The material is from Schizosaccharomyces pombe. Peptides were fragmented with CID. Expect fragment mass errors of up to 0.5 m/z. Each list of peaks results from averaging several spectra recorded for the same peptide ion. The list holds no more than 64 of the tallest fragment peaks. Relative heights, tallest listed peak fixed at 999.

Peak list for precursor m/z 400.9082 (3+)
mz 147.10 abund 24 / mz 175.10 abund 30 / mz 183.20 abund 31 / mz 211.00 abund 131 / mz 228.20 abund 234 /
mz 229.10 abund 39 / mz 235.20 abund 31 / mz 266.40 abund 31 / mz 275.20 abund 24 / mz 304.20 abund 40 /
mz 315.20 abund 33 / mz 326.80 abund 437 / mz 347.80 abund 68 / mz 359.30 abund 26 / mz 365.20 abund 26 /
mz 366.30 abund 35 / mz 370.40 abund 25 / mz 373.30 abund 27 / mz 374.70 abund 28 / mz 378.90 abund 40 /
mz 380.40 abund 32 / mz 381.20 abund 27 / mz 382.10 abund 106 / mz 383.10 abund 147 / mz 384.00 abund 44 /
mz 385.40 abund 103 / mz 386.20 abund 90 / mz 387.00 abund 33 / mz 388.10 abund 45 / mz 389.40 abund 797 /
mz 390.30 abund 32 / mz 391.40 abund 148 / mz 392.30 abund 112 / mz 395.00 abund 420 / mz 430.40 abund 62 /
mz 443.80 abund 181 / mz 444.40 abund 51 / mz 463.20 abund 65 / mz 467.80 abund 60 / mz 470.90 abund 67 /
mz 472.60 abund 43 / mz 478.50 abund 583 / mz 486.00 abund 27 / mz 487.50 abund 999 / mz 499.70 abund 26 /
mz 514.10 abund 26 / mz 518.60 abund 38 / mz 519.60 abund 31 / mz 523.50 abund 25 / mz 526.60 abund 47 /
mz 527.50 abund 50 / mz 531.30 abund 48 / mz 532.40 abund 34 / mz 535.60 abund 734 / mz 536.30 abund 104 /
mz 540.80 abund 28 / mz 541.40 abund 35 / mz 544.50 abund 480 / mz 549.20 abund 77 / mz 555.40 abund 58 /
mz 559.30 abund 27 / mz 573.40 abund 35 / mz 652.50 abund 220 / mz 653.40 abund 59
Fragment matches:
mz,ion
147.10,y1
359.30,y3
555.40,y5
652.50,y6
326.80,y6^2
443.80,y8^2
487.50,y9^2
544.50,y10^2
228.20,b2
315.20,b3
478.50,b9^2
653.40,y6 iso1
Best match: LNSPHPPVLVK
Confidence: 99%
Formula: C56H93N15O14
Monoisotopic mass: 1199.7026 Da
Taxon: Schizosaccharomyces pombe
Residues whose order the peaks leave open: P4-H5, P7-V8